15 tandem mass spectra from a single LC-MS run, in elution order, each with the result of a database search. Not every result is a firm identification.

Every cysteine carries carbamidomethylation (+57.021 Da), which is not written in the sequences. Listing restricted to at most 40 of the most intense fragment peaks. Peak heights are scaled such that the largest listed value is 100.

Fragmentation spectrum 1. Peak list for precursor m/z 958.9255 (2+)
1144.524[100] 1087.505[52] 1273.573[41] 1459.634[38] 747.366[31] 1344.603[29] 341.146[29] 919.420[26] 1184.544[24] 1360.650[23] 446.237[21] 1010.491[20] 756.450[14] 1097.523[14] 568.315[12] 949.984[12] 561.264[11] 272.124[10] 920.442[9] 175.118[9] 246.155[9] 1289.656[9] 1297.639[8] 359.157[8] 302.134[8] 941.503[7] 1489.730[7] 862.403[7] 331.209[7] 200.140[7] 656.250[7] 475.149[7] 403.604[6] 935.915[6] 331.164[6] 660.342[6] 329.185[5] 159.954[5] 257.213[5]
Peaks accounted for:
175.118  y1
272.124  b3
302.134  DSV internal
331.164  a4
341.146  b4-18
359.157  b4
446.237  y4
561.264  y5
660.342  y6
747.366  y7
862.403  y8
919.420  y9
1087.505  y11
1144.524  y12
1273.573  y13
1344.603  y14
1459.634  y15
Peptide: VGDSVDAEGPAGDSVDAE[Methyl]GR
Probability correct: 60%
Competing matches: VGDSVDAEGPAGDSVDAEGR[Methyl] - 20%
Localization is not certain.

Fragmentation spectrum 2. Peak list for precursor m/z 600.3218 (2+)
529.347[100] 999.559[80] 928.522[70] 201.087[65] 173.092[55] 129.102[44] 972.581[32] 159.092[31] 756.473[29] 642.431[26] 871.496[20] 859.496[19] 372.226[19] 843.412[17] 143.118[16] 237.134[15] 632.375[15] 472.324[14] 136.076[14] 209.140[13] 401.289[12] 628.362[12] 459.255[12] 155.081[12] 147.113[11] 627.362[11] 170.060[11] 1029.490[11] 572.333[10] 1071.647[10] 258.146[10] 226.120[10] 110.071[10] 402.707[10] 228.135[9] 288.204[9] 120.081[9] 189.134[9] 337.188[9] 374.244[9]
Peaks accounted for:
173.092  a2
189.134  y1
201.087  b2
228.135  NL internal
288.204  y2
401.289  y3
472.324  y4
529.347  y5
642.431  y6
756.473  y7
871.496  y8
928.522  y9
999.559  y10
Peptide: AEAGDNLGALVR[Methyl]
Probability correct: 90%
Competing matches: none
Mods: methylation on R12
Chemical formula: C50H86N16O18

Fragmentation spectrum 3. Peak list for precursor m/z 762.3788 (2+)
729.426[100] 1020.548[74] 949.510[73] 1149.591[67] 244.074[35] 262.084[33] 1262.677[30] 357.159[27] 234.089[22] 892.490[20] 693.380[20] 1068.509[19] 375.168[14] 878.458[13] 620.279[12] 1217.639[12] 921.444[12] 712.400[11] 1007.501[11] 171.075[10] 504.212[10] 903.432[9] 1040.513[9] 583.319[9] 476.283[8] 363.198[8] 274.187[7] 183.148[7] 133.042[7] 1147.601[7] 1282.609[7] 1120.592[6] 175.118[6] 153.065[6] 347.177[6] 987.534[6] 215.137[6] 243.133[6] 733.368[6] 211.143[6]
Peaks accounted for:
133.042  a1
215.137  TI internal
234.089  a2
243.133  IE internal
244.074  b2-18
262.084  b2
347.177  a3
357.159  b3-18
363.198  y3
375.168  b3
476.283  y4
504.212  b4
712.400  y7-17
729.426  y7
892.490  y8
949.510  y9
1020.548  y10
1149.591  y11
1262.677  y12
Peptide: CTIEAGYPGVLSSR[Methyl]
Probability correct: 60%
Competing matches: none

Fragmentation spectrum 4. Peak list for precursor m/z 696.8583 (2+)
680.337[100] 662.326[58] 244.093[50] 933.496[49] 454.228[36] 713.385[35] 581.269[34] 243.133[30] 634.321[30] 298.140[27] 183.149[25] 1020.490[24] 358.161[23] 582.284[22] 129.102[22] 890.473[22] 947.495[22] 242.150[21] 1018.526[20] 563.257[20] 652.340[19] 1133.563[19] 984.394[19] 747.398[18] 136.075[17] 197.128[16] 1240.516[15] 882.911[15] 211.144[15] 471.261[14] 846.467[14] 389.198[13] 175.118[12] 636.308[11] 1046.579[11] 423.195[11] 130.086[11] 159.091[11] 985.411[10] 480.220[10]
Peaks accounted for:
183.149  PL-28 internal
197.128  VP internal
211.144  PL internal
242.150  y2-18
243.133  y2-17
244.093  DQ internal
358.161  y3-17
389.198  b8(2+)
423.195  b4
454.228  PLGAD internal
480.220  b5
563.257  b6-18
581.269  b6
582.284  PLGADQ internal
652.340  a7
662.326  b7-18
680.337  b7
713.385  y7
890.473  b9
947.495  b10
1018.526  b11
1133.563  b12
Peptide: LDGHGTVPLGADQI
Probability correct: 99%
Competing matches: none
Mods: none
Chemical formula: C60H97N17O21

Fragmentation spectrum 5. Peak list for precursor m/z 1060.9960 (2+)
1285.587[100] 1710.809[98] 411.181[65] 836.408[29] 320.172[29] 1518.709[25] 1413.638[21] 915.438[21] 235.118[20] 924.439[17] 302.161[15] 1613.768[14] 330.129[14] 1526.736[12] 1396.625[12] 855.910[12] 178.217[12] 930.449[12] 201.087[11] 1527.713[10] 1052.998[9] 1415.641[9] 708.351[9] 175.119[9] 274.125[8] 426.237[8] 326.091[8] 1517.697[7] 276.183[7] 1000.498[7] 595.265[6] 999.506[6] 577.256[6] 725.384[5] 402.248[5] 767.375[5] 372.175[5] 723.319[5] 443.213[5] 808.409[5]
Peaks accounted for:
175.119  y1
235.118  HP internal
274.125  b2
402.248  y3
411.181  b3
426.237  PSLQ internal
577.256  b5-18
595.265  b5
708.351  b6
808.409  a7
836.408  b7
855.910  y14(2+)
924.439  y15(2+)
930.449  y7
1285.587  y10
1396.625  y11-17
1413.638  y11
1526.736  y12
1613.768  y13
1710.809  y14
Peptide: LCHPSLQPEEYMAYVQR
Probability correct: 99%
Competing matches: none
Mods: only the fixed ones
Chemical formula: C93H141N25O28S2

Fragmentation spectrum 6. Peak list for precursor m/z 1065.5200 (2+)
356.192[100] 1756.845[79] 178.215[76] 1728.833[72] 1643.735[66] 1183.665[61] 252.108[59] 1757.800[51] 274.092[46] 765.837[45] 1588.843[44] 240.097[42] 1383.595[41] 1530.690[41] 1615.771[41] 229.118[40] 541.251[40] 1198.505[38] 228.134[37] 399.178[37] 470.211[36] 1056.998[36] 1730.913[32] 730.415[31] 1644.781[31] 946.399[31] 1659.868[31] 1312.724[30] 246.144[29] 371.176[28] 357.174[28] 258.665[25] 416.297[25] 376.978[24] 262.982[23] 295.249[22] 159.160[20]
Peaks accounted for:
228.134  y2-18
229.118  y2-17
246.144  y2
356.192  y3-18
357.174  y3-17
730.415  y6-17
765.837  b14(2+)
1056.998  precursor-17(2+)
1198.505  b11
1383.595  b13
1530.690  b14
1643.735  b15
1728.833  a16
1756.845  b16
Peptide: WEDRGPSGQGQGQFLIQQV
Probability correct: 90%
Competing matches: none
Mods: none
Chemical formula: C93H140N28O30

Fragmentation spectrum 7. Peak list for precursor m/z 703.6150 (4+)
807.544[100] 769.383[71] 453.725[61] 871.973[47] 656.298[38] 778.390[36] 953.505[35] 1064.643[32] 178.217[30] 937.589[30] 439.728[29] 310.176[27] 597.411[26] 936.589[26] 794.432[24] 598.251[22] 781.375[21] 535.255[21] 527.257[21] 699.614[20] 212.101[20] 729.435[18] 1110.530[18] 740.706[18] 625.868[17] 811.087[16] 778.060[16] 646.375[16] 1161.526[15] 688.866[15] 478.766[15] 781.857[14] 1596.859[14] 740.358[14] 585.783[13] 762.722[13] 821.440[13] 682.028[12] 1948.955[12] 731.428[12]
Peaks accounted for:
310.176  y2
453.725  b8(2+)
527.257  b5
535.255  b9(2+)
585.783  b10(2+)
625.868  y11(2+)
656.298  b6
740.358  b19(3+)
769.383  b7
778.060  b20(3+)
778.390  b20(3+) M+1
781.375  b13(2+)
811.087  b21(3+)
821.440  y14(2+)
871.973  y15(2+)
953.505  y16(2+)
Peptide: SRAPDELHYTYLDTFGRPVIVAYK
Probability correct: 90%
Competing matches: none
Mods: none
Chemical formula: C130H195N33O37

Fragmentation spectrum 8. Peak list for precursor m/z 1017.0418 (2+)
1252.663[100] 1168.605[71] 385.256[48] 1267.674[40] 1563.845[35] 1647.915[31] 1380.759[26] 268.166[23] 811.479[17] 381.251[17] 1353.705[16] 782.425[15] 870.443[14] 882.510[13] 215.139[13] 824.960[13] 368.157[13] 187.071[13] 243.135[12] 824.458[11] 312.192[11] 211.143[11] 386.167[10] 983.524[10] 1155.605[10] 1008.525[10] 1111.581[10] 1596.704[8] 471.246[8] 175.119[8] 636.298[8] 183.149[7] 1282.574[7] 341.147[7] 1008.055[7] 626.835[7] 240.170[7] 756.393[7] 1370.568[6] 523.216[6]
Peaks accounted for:
175.119  y1
183.149  PL-28 internal
187.071  GE internal
211.143  PL internal
268.166  PGL internal
341.147  QDP internal
368.157  b4-18
381.251  PGLL internal
385.256  y3
386.167  b4
523.216  b6-17
636.298  b7-17
756.393  y6
824.458  y15(2+)
824.960  y15(2+) M+1
870.443  y7
983.524  y8
1008.525  precursor-17(2+)
1111.581  y9
1168.605  y10
1267.674  y11
1380.759  y12
1647.915  y15
Peptide: QAGEPGLLVGQINQQDPLR
Probability correct: 99%
Competing matches: none
Mods: none
Chemical formula: C87H145N27O29

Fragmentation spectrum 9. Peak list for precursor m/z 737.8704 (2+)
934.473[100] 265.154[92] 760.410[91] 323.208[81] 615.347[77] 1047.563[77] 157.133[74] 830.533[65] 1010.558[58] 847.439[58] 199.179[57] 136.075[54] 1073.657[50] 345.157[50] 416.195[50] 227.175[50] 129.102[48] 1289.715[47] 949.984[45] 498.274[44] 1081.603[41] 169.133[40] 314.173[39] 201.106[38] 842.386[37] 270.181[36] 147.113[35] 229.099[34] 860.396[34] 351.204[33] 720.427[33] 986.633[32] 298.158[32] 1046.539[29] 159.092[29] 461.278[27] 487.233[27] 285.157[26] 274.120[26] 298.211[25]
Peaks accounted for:
265.154  y2
274.120  b3
345.157  b4
351.204  PGPV internal
416.195  b5
461.278  y4
487.233  b6
498.274  PGPVF internal
615.347  y6
842.386  b10-18
860.396  b10
Peptide: AAMAAAQSGTPGPVFV
Probability correct: 90%
Competing matches: none
Mods: none
Chemical formula: C65H103N17O20S

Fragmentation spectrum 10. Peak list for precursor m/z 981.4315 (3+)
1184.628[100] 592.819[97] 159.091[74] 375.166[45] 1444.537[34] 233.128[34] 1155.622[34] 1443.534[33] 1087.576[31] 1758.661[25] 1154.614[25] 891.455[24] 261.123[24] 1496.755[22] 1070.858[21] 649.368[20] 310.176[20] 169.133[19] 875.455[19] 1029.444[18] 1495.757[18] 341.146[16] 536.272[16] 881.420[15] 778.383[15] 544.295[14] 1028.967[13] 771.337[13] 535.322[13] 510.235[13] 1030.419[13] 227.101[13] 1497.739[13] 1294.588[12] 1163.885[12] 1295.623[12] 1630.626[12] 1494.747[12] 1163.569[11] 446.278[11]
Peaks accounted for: nothing assigned
Peptide: no peptide assigned

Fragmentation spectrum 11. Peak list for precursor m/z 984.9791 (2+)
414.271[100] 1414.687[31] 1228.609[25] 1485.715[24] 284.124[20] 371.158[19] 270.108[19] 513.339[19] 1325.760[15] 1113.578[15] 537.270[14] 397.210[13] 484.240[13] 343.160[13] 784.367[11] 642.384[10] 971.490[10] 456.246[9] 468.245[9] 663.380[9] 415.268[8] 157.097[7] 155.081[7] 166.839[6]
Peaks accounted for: nothing assigned
Peptide: unassigned

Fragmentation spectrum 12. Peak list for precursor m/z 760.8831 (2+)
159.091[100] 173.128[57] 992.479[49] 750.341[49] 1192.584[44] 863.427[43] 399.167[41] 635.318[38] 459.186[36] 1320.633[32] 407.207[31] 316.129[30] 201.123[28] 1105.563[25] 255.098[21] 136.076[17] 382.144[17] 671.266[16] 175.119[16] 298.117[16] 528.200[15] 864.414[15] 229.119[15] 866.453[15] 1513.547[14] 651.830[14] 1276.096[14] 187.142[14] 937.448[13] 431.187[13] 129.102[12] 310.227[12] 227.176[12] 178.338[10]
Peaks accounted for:
173.128  a2
175.119  y1
201.123  b2
229.119  ID internal
635.318  y5
750.341  y6
863.427  y7
992.479  y8
1105.563  y9
1192.584  y10
1320.633  y11
Peptide: TVQSLEIDLD[Methyl]SMR
Probability correct: 40%
Competing matches: TVQSLEIDLDSMR[Methyl] - 25%
Localization is not certain.

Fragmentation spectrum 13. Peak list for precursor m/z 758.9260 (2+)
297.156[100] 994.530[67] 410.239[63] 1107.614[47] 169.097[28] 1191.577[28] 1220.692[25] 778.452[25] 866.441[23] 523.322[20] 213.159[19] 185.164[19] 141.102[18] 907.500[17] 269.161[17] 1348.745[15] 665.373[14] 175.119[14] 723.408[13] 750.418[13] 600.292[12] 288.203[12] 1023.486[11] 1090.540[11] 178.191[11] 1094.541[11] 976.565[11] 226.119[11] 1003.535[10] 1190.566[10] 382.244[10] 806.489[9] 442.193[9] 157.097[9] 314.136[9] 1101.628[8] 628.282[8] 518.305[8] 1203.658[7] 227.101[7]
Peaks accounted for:
141.102  AP-28 internal
157.097  GV internal
169.097  AP internal
175.119  y1
269.161  a3
297.156  b3
382.244  a4
410.239  b4
523.322  b5
750.418  precursor-17(2+)
994.530  y9
1107.614  y10
1220.692  y11
Peptide: QAPLLTLYSAQGVR
Probability correct: 55%
Competing matches: none

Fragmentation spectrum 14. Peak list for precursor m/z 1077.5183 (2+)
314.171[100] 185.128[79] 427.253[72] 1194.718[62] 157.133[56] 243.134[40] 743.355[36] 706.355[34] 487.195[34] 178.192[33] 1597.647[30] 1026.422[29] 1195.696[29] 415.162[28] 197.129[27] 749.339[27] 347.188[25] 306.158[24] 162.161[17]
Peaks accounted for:
157.133  a2
185.128  b2
243.134  y2-18
314.171  b3
427.253  b4
743.355  y7
Peptide: AIELLQEFSDQHPENAAEI
Probability correct: 60%
Competing matches: none

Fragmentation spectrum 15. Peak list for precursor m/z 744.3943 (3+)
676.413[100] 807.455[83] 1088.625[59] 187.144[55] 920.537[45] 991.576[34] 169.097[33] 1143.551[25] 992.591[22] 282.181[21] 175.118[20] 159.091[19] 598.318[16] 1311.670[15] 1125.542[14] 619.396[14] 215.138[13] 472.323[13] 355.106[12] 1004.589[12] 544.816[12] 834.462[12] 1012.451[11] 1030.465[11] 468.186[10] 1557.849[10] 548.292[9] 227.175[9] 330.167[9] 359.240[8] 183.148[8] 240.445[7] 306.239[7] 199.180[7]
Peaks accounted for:
169.097  PA internal
175.118  y1
187.144  a2
199.180  IL-28 internal
215.138  b2
227.175  IL internal
282.181  LPA internal
330.167  b3
359.240  y3
472.323  y4
544.816  y10(2+)
619.396  y5
676.413  y6
807.455  y7
834.462  y16-18(2+)
920.537  y8
991.576  y9
1012.451  b10-18
1030.465  b10
1088.625  y10
1125.542  b11-18
1143.551  b11
1557.849  y15
Peptide: TLDDTKPDGSLPAIMGFILAR
Probability correct: 99%
Competing matches: none
Mods: none
Chemical formula: C99H163N25O31S

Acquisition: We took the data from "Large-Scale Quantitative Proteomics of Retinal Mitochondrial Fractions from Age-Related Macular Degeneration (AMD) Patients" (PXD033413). The sample was obtained from Homo sapiens. Sample details: material: retinal pigment epithelium, organelle-enriched fraction; clinical group: early AMD (Minnesota Grading System stage 2). The proteins were cleaved with trypsin. The measurements were made on Orbitrap Fusion Lumos.